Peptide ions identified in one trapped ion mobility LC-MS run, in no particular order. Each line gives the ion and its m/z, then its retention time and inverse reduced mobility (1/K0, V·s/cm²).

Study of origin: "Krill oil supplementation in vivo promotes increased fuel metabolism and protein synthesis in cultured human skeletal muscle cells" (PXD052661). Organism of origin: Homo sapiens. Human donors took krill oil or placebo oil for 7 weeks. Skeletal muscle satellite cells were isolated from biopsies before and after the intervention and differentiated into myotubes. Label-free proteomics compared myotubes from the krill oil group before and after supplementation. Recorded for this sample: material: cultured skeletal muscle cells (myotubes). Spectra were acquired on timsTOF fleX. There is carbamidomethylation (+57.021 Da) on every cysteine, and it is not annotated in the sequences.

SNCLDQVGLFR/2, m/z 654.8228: 30.7 min, 1/K0 0.858
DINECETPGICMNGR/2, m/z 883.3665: 23.0 min, 1/K0 0.953
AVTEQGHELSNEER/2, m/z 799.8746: 8.4 min, 1/K0 0.930
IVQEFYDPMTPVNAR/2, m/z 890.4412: 32.7 min, 1/K0 1.015
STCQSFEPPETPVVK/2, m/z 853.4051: 24.7 min, 1/K0 0.962
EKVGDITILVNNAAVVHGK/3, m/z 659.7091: 29.5 min, 1/K0 0.872
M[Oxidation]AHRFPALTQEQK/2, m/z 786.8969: 20.1 min, 1/K0 0.958
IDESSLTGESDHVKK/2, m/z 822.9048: 12.1 min, 1/K0 0.981
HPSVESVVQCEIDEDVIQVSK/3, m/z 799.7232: 38.8 min, 1/K0 0.910
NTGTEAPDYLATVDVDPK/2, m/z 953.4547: 31.2 min, 1/K0 1.017
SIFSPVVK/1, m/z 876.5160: 25.4 min, 1/K0 1.248
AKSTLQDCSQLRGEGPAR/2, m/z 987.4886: 32.2 min, 1/K0 1.059
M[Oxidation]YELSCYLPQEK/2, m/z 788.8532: 29.8 min, 1/K0 0.942
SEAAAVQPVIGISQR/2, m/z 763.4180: 25.5 min, 1/K0 0.927
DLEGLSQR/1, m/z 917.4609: 15.3 min, 1/K0 1.261
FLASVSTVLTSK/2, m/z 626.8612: 32.5 min, 1/K0 0.868
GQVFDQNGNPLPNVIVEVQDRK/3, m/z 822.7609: 37.3 min, 1/K0 0.878
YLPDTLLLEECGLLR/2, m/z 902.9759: 50.4 min, 1/K0 1.015
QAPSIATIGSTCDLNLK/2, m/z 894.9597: 32.3 min, 1/K0 1.025
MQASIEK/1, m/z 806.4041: 8.5 min, 1/K0 1.186
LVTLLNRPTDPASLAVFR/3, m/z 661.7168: 40.8 min, 1/K0 0.867
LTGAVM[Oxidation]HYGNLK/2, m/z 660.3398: 26.1 min, 1/K0 0.869
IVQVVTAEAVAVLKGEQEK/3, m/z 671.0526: 36.4 min, 1/K0 0.885
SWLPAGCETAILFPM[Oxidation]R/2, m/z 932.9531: 45.9 min, 1/K0 1.011
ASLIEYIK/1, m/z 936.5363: 28.7 min, 1/K0 1.266
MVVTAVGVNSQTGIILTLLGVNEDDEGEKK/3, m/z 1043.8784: 56.2 min, 1/K0 1.109
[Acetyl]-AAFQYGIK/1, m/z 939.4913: 19.0 min, 1/K0 1.269
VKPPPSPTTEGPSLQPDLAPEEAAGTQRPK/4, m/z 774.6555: 24.0 min, 1/K0 0.883
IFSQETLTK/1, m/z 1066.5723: 17.8 min, 1/K0 1.275
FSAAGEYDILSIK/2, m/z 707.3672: 36.5 min, 1/K0 0.903
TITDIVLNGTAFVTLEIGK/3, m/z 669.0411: 58.8 min, 1/K0 0.866